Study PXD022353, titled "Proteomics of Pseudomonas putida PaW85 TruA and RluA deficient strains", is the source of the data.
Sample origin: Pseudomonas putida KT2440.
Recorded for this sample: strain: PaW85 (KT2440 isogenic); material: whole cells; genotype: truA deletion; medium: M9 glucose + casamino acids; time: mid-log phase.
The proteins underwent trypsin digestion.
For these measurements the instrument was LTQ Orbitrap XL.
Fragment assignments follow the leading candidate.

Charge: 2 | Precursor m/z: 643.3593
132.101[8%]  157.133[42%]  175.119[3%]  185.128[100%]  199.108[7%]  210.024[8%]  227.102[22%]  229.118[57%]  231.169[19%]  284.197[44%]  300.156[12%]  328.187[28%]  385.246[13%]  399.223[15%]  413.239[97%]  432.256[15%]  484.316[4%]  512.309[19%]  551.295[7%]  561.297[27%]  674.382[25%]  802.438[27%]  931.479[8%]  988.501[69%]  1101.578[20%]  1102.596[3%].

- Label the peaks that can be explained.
  - y1, 175.119
- y4, 432.256
- y5, 561.297
- y6, 674.382
- y7, 802.438
- y8, 931.479
- y9, 988.501
- y10, 1101.578
- y10++, 551.295
- b2, 185.128
- a2, 157.133
- int LGE, 300.156

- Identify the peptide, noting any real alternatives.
  LALGEQLESAVR
How sure: 99%

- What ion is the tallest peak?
  At m/z 185.128: b2, corresponding to the first 2 residues (LA), charge 1+.

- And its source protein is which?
  hydroxymethylpyrimidine kinase (thiD, Q88DP2), residues 222 to 233.

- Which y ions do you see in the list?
  y1, y4, y5, y6, y7, y8, y9 and y10.